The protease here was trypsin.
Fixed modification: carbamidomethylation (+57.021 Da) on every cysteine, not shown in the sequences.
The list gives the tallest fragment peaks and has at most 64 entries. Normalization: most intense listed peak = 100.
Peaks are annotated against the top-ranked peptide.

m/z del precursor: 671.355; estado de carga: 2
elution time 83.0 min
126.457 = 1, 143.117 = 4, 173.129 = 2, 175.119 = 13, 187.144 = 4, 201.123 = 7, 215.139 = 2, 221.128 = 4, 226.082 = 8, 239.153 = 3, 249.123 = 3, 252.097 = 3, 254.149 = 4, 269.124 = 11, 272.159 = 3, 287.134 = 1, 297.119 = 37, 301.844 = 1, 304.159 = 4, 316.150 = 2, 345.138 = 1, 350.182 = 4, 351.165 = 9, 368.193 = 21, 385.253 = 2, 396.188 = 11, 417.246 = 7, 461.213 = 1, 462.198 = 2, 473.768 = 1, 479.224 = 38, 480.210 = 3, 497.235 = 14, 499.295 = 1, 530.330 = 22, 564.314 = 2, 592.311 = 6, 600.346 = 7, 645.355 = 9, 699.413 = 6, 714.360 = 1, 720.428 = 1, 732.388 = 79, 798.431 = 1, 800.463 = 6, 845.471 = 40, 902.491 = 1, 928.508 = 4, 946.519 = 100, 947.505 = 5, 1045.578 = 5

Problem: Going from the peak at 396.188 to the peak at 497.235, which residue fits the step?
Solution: The gap is 101.047, which matches threonine (T), residue mass 101.048.

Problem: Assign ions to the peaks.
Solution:
y1 +R	175.12
y2 +E	304.16
y3 +L	417.25
y4 +I	530.33
y5 +D	645.36
y6 +S	732.39
y7 +I	845.47
y8 +T	946.52
y8++	473.77
y9 +V	1045.58
b2 +[Gln->pyro-Glu]-QN	226.08
b3 +A	297.12
b4 +V	396.19
b5 +T	497.24
y2-NH3	287.13
y8-H2O	928.51
b5-H2O	479.22
b5-NH3	480.21
b6-H2O	592.31
a3	269.12
a4	368.19
VT-CO internal	173.13
TI-CO internal	187.14
VT internal	201.12
TI internal	215.14
AVT-H2O internal	254.15
AVT internal	272.16
ISD internal	316.15

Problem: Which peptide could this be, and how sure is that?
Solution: [Gln->pyro-Glu]-QNAVTISDILER [high]
Probable co-eluting peptide: TQDIQLVADDLTVTNPIR [z=3] - b3 345.14, y3 385.25, y4 499.30, y5 600.35, y6 699.41, b7 798.43, y7 800.46